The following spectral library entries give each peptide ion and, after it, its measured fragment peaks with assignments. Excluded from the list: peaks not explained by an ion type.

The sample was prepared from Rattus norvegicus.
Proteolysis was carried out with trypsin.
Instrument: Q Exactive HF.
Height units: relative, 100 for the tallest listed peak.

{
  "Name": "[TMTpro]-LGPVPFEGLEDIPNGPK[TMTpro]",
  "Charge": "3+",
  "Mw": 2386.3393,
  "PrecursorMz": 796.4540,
  "mass": [120.081, 143.118, 171.113, 184.108, 212.103, 217.134, 245.077, 245.128, 269.125, 305.215, 358.161, 374.171, 390.304, 415.182, 418.299, 431.193, 451.320, 475.320, 544.277, 548.373, 572.374, 605.395, 643.447, 671.442, 673.321, 702.411, 719.438, 768.494, 799.463, 816.490, 887.567, 915.563, 929.575, 1044.606, 1101.627, 1214.711, 1458.781, 1571.866],
  "abundance": [6, 4, 3, 2, 7, 7, 2, 7, 4, 5, 2, 11, 2, 2, 13, 13, 14, 8, 3, 23, 2, 26, 22, 100, 4, 6, 13, 3, 18, 82, 3, 12, 3, 15, 17, 3, 17, 3],
  "assignment": ["immonium F", "int. GL-CO", "int. GL", "int. PN-CO", "int. PN", "int. PF-CO", "int. ED", "int. PF", "int. PNG", "tag ion", "int. LED", "int. PFE", "a1", "int. GLED", "b1", "int. PFEG", "y1", "b2", "int. PFEGL", "y2", "b3", "y3", "a4", "b4", "int. PFEGLE", "y4-NH3", "y4", "b5", "y5-NH3", "y5", "a6", "b6", "y6", "b7", "b8", "b9", "b11", "b12"]
}
Certainty: 99%

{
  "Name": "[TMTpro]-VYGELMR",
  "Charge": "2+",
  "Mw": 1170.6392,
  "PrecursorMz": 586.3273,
  "mass": [112.087, 136.076, 158.092, 175.119, 289.133, 305.215, 306.159, 350.135, 376.288, 402.217, 404.283, 419.243, 463.220, 567.346, 605.310, 624.367, 725.416, 751.345, 753.410, 768.371, 866.495, 1171.646],
  "abundance": [3, 100, 8, 44, 8, 6, 3, 8, 5, 3, 10, 12, 3, 4, 4, 7, 5, 4, 32, 11, 13, 75],
  "assignment": ["immonium R-NH3", "immonium Y", "y1-NH3", "y1", "y2-NH3", "tag ion", "y2", "int. YGE", "a1", "y3-NH3", "b1", "y3", "int. YGEL", "b2", "y5", "b3", "a4", "y6-NH3", "b4", "y6", "b5", "prec"]
}
Certainty: 99%

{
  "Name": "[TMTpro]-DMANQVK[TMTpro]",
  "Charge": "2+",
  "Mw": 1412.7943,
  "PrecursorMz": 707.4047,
  "mass": [305.215, 420.242, 451.320, 550.389, 551.282, 622.320, 661.422, 678.447, 698.397, 736.363, 775.464, 792.490, 836.426, 863.527, 864.421, 935.494, 963.489, 994.569],
  "abundance": [35, 36, 100, 35, 18, 22, 6, 12, 5, 28, 5, 17, 12, 13, 59, 10, 39, 22],
  "assignment": ["tag ion", "b1", "y1", "y2", "b2", "b3", "y3-NH3", "y3", "prec-H2O^2", "b4", "y4-NH3", "y4", "a5", "y5", "b5", "a6", "b6", "y6"]
}
Certainty: 99%